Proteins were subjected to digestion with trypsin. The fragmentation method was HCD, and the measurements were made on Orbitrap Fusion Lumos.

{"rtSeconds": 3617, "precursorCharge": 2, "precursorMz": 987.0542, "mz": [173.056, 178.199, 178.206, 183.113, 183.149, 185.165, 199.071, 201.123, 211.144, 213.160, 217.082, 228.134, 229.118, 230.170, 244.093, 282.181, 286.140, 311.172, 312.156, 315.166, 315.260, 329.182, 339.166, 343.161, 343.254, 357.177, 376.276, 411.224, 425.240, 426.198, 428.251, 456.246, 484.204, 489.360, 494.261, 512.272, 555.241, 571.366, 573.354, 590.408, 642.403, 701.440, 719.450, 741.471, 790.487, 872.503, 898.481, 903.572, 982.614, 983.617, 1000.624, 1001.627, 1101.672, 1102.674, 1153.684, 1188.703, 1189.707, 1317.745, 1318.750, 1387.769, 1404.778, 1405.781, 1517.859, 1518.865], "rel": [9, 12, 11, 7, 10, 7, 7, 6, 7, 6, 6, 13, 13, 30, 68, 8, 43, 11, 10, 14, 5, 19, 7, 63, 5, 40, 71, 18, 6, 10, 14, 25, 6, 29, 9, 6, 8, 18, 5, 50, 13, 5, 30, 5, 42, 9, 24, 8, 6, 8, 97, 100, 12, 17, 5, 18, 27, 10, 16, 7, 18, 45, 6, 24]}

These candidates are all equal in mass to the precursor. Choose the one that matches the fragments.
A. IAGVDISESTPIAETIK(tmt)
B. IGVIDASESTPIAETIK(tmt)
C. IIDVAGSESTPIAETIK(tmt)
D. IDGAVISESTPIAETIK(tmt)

D = IDGAVISESTPIAETIK(tmt). In terms of matched b and y ions, the counts are 13 for A, 11 for B, 11 for C and 16 for D.

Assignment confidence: very high, 99%
Ions assigned: [(173.06, "internal DG"), (183.15, "internal PI-CO"), (185.17, "internal VI-CO"), (199.07, "internal SE-H2O"), (201.12, "a2"), (211.14, "internal PI"), (213.16, "internal VI"), (217.08, "internal SE"), (228.13, "internal GAV"), (229.12, "b2"), (230.17, "whole tag"), (244.09, "internal DGA"), (282.18, "internal PIA"), (286.14, "b3"), (329.18, "a4"), (339.17, "b4-H2O"), (343.16, "internal DGAV"), (357.18, "b4"), (376.28, "y1"), (411.22, "internal PIAE"), (428.25, "a5"), (456.25, "b5"), (489.36, "y2"), (512.27, "internal PIAET"), (590.41, "y3"), (701.44, "y4-H2O"), (719.45, "y4"), (790.49, "y5"), (903.57, "y6"), (982.61, "y7-H2O"), (1000.62, "y7"), (1001.63, "y7 iso1"), (1101.67, "y8"), (1188.70, "y9"), (1317.75, "y10"), (1404.78, "y11"), (1517.86, "y12")]